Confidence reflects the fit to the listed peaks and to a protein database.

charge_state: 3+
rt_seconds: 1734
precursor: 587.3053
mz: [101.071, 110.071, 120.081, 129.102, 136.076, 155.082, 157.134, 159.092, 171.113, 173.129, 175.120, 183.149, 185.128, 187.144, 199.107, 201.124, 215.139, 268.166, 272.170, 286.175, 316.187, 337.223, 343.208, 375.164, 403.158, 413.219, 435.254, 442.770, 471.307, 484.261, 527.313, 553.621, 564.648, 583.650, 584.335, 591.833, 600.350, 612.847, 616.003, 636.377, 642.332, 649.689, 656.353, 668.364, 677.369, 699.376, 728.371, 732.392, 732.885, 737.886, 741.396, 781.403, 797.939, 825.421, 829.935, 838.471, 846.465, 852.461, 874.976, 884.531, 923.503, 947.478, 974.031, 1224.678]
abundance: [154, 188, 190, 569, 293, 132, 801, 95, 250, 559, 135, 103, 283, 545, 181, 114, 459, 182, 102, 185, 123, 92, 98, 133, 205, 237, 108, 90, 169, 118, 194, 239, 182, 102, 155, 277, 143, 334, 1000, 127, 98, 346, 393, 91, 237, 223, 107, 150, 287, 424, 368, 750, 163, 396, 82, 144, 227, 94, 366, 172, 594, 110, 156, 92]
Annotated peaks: 136.076: Y immonium | 171.113: a2+ | 175.120: y1+ | 199.107: b2+ | 435.254: y8++ | 527.313: y10++ | 553.621: y15+++ | 591.833: y11++ | 656.353: y12++ | 737.886: y13++ | 781.403: y14++ | 829.935: y15++ | 852.461: y8-NH3+
Proposed sequence: TPSYEEALPALRDAAR
Chance of being right: 0.99
Mass error: +2.3 ppm; Intensity explained: 22%; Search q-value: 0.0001; From protein: PpiC-type peptidyl-prolyl cis-trans isomerase (Amuc_0167, B2ULW7); Taxon: Akkermansia muciniphila; Neutral mass: 1758.894 Da; Order not fixed by the main ion series: A7-L8, P9-A15
Likely also present: AITITPGPIQEGPWGKVEKAPR, charge 4, m/z 587.08; its peaks: 185.128: b2+ | 272.170: y2+ | 286.175: b3+ | 343.208: y3+ | 471.307: y4+ | 600.350: y5+ | 884.531: y8+ | 1224.678: y11+

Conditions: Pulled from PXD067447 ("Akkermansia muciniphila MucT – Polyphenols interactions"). Species of origin: Akkermansia muciniphila ATCC BAA-835. Sample details: strain: MucT (ATCC BAA-835); material: cells; medium: basal medium; treatment: vehicle control; time: 12 h. Digestion protease: trypsin. Tandem mass spectra were obtained on Orbitrap Exploris 480 by means of HCD fragmentation.